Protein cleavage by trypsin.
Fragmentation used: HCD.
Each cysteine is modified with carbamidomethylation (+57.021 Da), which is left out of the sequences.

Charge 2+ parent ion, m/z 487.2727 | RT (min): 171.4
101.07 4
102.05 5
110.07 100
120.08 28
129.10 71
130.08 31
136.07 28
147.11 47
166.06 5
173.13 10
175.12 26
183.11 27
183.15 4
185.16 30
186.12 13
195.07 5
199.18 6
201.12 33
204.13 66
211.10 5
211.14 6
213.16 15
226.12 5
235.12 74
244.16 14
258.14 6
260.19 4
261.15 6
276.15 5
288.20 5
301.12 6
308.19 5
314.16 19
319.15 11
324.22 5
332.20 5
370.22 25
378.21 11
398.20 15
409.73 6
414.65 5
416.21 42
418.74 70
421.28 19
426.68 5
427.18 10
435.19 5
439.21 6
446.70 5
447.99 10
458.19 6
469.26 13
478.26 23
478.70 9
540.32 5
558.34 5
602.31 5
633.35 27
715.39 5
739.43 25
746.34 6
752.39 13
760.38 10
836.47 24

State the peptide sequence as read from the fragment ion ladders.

Given a precursor m/z of 487.2727 and a charge of 2+, the neutral mass equals 972.531 Da.

With water plus a proton (19.018) as the starting point, the y ladder from the C-terminus reads:
y1 147.11: +128.09 = K
y2 204.13: +57.02 = G
y3 319.15: +115.02 = a mass that would fit D
y4 416.21: +97.06 = P
y ion 739.43: +323.22 = residues left unassigned
y ion 836.47: +97.04 = P
From: last y ion; to: whole peptide (MH+); difference: 137.07 = H

b series from the N-terminal end, starting value H+ (1.007):
b2 235.12: +234.11 = a gap that may be A + Y, or F + S, or H + P (this step gives no order)
b ion 558.34: +323.22 = residues left unassigned

Partial sequence: HP[323.22 Da]P[115.02 Da]GK.

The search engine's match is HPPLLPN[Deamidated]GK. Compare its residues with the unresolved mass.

323.22 Da is PLL, whose residues add up to 323.221.
115.02 Da is N[Deamidated], whose residues add up to 115.027.
The whole peptide comes to 972.539 Da, against 972.531 measured.

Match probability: 0.99
Annotated peaks: 110.07 Imm-H | 129.10 y(1)-18 | 130.08 y(1)-17 | 147.11 y(1) | 183.15 int PL-28 | 186.12 y(2)-18 | 204.13 y(2) | 211.14 int PL | 235.12 b(2) | 308.19 int PPL | 314.16 b(3)-18 | 319.15 y(3) | 324.22 int PLL | 370.22 y(7)(2+) | 398.20 y(4)-18 | 416.21 y(4) | 418.74 y(8)(2+) | 421.28 int PPLL | 478.26 p-18(2+) | 540.32 b(5)-18 | 558.34 b(5) | 633.35 int PPLLPN[Deamidated] | 739.43 y(7) | 752.39 b(7)-18 | 836.47 y(8)